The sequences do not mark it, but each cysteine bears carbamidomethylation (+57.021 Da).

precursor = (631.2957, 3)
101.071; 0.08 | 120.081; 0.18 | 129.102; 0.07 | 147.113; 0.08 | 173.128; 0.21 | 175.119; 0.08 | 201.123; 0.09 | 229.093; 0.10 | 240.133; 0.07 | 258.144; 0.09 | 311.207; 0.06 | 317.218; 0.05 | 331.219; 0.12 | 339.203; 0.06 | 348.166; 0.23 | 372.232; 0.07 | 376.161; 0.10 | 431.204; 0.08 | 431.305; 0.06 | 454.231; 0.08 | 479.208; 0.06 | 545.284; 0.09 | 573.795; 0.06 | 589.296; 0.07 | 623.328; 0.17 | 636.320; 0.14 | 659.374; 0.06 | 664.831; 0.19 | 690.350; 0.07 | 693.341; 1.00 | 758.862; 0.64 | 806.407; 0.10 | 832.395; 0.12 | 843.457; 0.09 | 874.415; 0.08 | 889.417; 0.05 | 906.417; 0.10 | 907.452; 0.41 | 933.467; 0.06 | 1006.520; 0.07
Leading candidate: GGGGFMGGPGETQIEADRR (prob. 90%)
Molecular formula: C77H122N26O28S; Precursor mass error: +0.5 ppm
Labelled peaks: imm Q (101.071), imm F (120.081), y1 (175.119), b4 (229.093), y2 (331.219), a5 (348.166), b5 (376.161), y11^2 (636.320), y12^2 (664.831), y13^2 (693.341), y14^2 (758.862), y15^2 (832.395), y17^2 (889.417)

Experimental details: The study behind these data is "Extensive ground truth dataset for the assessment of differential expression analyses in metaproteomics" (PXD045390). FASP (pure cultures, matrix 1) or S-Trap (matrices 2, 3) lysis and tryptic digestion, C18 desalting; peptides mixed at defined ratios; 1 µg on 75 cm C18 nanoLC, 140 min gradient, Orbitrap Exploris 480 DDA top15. Protease: trypsin. Spectra were acquired by HCD fragmentation; the instrument was Orbitrap Exploris 480.